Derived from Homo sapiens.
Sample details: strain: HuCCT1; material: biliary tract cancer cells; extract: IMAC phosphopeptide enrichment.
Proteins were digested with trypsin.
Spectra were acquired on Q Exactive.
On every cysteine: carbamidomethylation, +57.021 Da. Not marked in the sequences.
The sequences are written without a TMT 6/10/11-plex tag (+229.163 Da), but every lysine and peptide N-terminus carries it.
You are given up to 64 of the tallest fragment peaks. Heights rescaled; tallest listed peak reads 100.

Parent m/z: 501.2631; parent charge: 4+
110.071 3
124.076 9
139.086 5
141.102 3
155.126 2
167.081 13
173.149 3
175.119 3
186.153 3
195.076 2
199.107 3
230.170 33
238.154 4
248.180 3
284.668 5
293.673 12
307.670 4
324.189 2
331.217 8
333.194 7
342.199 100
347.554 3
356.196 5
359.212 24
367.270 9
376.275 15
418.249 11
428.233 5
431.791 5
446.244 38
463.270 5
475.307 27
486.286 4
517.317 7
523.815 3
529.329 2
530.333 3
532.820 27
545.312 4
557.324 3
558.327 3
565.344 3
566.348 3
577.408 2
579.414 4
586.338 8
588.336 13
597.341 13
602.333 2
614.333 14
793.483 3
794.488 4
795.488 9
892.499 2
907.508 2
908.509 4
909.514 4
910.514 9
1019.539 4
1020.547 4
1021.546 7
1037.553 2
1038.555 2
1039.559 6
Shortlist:
  ESVS[+79.9663]PEDSEKK (prob. 99%)
Formula: C74[13C]12H144N16[15N]3O32P
Explained intensity: 46%
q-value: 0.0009
Taxon: Homo sapiens
Neutral mass: 2001.023 Da
Stretches of unproven order: S4-P5
Matched peaks:
  376.275 y1
  367.270 y2++
  431.791 y3++
  475.307 y4++
  532.820 y5++
  597.341 y6++
  359.212 b1
  446.244 b2
  545.312 b3
  523.815 y5-H2O++
  588.336 y6-H2O++
  428.233 b2-H2O
  614.333 b4-H3PO4
  331.217 a1
  418.249 a2
  517.317 a3
  230.170 whole tag